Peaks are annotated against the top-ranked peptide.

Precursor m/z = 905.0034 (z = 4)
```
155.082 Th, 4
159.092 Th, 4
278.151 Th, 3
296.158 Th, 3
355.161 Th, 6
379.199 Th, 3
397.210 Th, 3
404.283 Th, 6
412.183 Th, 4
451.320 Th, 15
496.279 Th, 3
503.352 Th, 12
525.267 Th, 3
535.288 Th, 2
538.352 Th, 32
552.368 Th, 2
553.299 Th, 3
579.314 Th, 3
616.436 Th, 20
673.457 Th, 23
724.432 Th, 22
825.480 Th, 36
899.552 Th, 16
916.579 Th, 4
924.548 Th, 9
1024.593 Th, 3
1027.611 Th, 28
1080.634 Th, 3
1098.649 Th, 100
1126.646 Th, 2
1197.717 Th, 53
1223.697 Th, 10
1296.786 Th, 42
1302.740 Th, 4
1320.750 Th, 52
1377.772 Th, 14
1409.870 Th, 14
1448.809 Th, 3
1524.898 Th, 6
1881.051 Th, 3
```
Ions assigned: int GP = 155.082; immonium W = 159.092; int PEQ = 355.161; int LGPE = 397.210; b1 = 404.283; int GPEQ = 412.183; y1 = 451.320; int PPTTV = 496.279; b2 = 503.352; int PEQAV = 525.267; y2 = 538.352; b3 = 616.436; b4 = 673.457; y3 = 724.432; y4 = 825.480; b6 = 899.552; y5 = 924.548; b7 = 1027.611; b8-H2O = 1080.634; b8 = 1098.649; y7 = 1126.646; b9 = 1197.717; y8 = 1223.697; b10 = 1296.786; y9-H2O = 1302.740; y9 = 1320.750; y10 = 1377.772; b11 = 1409.870; y11 = 1448.809; b12 = 1524.898; b15-H2O = 1881.051
First choice: [TMTpro]-VVLGPEQAVVLDC[Carbamidomethyl]TLGAAAAGPPTTVTWSK[TMTpro] (99%)
Mods: a TMTpro tag on the N-terminus, carbamidomethylation on C13 and a TMTpro tag on K30
Theoretical neutral mass: 3615.9832 Da
Precursor mass error: +0.4 ppm
Matched intensity: 95%
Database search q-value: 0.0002
Protein match: Immunoglobulin superfamily, DCC subclass, member 4 (Igdcc4, A0ABK0LS12)
Residues: 136-165
Taxon: Rattus norvegicus
Precursor neutral mass: 3615.984 Da

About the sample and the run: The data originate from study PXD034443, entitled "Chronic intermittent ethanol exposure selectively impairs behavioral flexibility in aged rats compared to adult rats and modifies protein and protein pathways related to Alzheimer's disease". The sample was sourced from Rattus norvegicus. Sample details: material: hippocampus; time: young adult (8 weeks old at start); tmt mix: ethanol gavage and water gavage rats; fraction: 10. The digestion used trypsin. The data come from Q Exactive HF.